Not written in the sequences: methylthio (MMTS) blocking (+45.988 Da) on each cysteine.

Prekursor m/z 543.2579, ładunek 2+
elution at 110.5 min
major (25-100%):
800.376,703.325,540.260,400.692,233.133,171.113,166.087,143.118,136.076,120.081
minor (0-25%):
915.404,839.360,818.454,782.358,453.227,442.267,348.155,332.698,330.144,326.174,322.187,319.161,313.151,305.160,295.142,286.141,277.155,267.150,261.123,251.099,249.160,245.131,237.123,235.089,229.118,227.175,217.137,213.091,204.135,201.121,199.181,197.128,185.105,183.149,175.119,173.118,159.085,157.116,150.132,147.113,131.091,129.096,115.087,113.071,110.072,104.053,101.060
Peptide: GLDPYSMFR (confidence 99%)
Modifications: none
Formula: C49H72N12O14S
Error: +0.1 ppm
Intensity explained: 66%
Taxon: Gallus gallus
Order not fixed by the main ion series: G1-L2
Peak labels: {"104.053": "imm(M)", "120.081": "imm(F)", "136.076": "imm(Y)", "143.118": "a2", "171.113": "b2", "175.119": "y1", "201.121": "int(LD-CO)", "229.118": "int(LD)", "261.123": "int(PY)", "286.141": "b3", "305.160": "y2-NH3", "322.187": "y2", "326.174": "int(LDP)", "330.144": "int(PYS-H2O)", "348.155": "int(PYS)", "400.692": "y6^2", "453.227": "y3", "540.260": "y4", "703.325": "y5", "800.376": "y6", "915.404": "y7"}

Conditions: The sample is from Gallus gallus. The sample: strain: specific-pathogen-free White Leghorn; material: spleen; time: 4 days post-infection. The digestion used trypsin. Spectra from Q Exactive.